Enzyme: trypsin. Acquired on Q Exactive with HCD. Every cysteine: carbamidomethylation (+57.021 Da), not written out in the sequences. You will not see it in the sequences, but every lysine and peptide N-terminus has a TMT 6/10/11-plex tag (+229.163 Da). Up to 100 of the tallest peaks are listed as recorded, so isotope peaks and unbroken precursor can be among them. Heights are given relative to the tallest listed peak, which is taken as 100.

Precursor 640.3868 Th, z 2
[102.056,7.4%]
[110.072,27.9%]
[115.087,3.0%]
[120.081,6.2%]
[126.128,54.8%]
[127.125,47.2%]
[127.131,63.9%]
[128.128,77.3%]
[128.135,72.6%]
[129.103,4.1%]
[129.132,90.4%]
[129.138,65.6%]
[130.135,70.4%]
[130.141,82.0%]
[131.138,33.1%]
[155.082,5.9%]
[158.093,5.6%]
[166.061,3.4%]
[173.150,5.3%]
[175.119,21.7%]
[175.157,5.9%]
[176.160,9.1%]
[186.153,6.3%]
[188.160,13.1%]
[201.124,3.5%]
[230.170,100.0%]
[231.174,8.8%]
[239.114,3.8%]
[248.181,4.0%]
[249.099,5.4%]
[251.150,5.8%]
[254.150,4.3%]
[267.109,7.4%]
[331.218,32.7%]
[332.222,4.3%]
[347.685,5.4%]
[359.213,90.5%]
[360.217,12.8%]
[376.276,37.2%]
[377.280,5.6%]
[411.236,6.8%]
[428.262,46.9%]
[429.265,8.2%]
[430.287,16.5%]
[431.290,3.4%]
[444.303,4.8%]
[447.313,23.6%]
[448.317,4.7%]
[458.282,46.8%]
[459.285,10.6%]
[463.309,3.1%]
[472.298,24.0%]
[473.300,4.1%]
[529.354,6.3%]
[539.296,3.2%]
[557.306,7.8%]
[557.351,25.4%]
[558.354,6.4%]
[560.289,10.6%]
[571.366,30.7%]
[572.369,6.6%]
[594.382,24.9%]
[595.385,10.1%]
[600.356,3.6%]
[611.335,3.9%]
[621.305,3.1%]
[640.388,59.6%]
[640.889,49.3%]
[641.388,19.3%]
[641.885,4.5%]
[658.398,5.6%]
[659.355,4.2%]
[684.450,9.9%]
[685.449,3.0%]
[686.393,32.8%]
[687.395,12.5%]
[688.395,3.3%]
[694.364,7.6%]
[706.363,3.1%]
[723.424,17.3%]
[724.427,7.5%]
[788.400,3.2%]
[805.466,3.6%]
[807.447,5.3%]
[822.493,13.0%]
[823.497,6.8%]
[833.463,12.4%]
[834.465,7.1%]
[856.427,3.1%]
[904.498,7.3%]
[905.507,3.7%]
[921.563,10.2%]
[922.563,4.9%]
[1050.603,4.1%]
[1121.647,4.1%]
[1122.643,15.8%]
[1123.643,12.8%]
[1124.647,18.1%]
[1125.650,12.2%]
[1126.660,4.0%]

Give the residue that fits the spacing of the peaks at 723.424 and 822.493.
The separation is 99.069, consistent with valine (V) at residue mass 99.068.

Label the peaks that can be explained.
376.28 y_1 | 447.31 y_2 | 594.38 y_3 | 723.42 y_4 | 822.49 y_5 | 921.56 y_6 | 359.21 b_1 | 458.28 b_2 | 557.35 b_3 | 686.39 b_4 | 833.46 b_5 | 904.50 b_6 | 805.47 y_5-NH3 | 331.22 a_1 | 430.29 a_2 | 529.35 a_3 | 658.40 a_4 | 640.39 precursor²⁺ | 102.06 imm. E | 120.08 imm. F | 230.17 tag ion | 126.13 reporter ion | 127.13 reporter ion | 127.13 reporter ion | 128.13 reporter ion | 128.14 reporter ion | 129.13 reporter ion | 129.14 reporter ion | 130.14 reporter ion | 130.14 reporter ion | 131.14 reporter ion | 231.17 tag ion isotope | 332.22 a_1 isotope | 360.22 b_1 isotope | 377.28 y_1 isotope | 431.29 a_2 isotope | 448.32 y_2 isotope | 459.29 b_2 isotope | 558.35 b_3 isotope | 595.39 y_3 isotope | 640.89 precursor²⁺ isotope | 641.39 precursor²⁺ 2nd isotope | 641.89 precursor²⁺ 3rd isotope | 687.40 b_4 isotope | 688.40 b_4 2nd isotope | 724.43 y_4 isotope | 823.50 y_5 isotope | 834.47 b_5 isotope | 905.51 b_6 isotope | 922.56 y_6 isotope

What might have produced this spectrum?
EVVEFAK
Chance of being right: 99%

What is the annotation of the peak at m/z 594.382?
Ion: y_3. m/z: 594.382. Corresponds to the last 3 residues (FAK), charge 1+.

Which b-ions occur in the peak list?
b1, b2, b3, b4, b5 and b6.